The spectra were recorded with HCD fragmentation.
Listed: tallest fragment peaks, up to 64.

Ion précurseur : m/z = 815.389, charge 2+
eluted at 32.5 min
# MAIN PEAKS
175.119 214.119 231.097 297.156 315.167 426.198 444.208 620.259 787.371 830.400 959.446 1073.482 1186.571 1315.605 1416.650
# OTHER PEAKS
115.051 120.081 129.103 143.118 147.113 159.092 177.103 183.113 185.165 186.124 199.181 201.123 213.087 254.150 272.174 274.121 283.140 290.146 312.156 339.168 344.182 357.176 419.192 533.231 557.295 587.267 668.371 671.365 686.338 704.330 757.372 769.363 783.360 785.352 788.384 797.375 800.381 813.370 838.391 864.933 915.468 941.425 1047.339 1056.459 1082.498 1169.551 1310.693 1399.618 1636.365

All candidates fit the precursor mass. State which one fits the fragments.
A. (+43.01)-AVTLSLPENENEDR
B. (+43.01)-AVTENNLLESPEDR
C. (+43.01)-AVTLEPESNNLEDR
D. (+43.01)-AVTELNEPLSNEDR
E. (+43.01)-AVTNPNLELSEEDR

(+43.01)-AVTELNEPLSNEDR, labeled D. Compare the matched b and y ions: 9 for A, 10 for B, 10 for C, 17 for D and 8 for E.

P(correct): 0.99
Peak identities: y(1) 175.119; y(2) 290.146; y(3) 419.192; y(4) 533.231; y(5) 620.259; y(7) 830.400; y(8) 959.446; y(9) 1073.482; y(10) 1186.571; y(11) 1315.605; y(12) 1416.650; b(1) 115.051; b(2) 214.119; b(3) 315.167; b(4) 444.208; b(5) 557.295; b(7) 800.381; y(7)-NH3 813.370; y(8)-H2O 941.425; y(9)-NH3 1056.459; y(10)-NH3 1169.551; y(12)-NH3 1399.618; b(3)-H2O 297.156; b(4)-H2O 426.198; b(7)-NH3 783.360; a(2) 186.124; internal-VT-H2O 183.113; internal-VT 201.123; internal-TE-H2O 213.087; internal-TE 231.097; internal-ELN-H2O 339.168; internal-TEL 344.182; internal-ELN 357.176